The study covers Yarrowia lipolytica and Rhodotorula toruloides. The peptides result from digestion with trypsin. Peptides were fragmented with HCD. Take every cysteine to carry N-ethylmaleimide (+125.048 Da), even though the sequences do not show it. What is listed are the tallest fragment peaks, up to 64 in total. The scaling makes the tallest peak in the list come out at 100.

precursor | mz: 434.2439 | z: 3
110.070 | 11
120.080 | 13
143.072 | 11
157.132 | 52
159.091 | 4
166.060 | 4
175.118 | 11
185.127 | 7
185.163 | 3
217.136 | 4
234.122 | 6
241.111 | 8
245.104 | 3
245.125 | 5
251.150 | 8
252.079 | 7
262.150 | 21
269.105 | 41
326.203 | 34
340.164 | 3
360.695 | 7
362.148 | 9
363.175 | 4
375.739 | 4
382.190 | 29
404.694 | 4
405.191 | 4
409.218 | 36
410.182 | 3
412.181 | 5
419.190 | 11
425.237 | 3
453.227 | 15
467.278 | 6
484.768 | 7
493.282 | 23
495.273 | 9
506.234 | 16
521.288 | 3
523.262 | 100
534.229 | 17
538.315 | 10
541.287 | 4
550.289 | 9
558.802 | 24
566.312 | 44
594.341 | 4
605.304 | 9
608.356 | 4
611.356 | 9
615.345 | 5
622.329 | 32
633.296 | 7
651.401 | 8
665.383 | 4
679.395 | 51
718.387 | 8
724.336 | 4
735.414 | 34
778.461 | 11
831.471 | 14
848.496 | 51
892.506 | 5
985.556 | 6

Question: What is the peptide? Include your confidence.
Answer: AIMHLLVNFSR
Estimated confidence: near certain
Not ruled out: none found

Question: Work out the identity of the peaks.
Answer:
ion	m/z
y4	523.26
a2	157.13
b6	679.40
y7	848.50
b5	566.31
int MH	269.11
y3	409.22
y6	735.41
y5	622.33
int IMH	382.19
y9++	558.80
y8++	493.28
y2	262.15
y4-NH3	506.23
b4	453.23
y7-NH3	831.47
immonium F	120.08
y1	175.12
b7	778.46
immonium H	110.07
a5	538.32
int IMHL	495.27
y9-NH3++	550.29
y5-NH3	605.30
a6	651.40
int HL	251.15
y6-NH3	718.39
int MH-CO	241.11
b2	185.13
y8-NH3++	484.77
y8	985.56
y2-NH3	245.13
y10++	615.35
b8	892.51

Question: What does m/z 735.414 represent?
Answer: m/z: 735.414 | Ion: y6 | Description: the last 6 residues (LVNFSR), charge 1+

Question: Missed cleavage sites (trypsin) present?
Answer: No.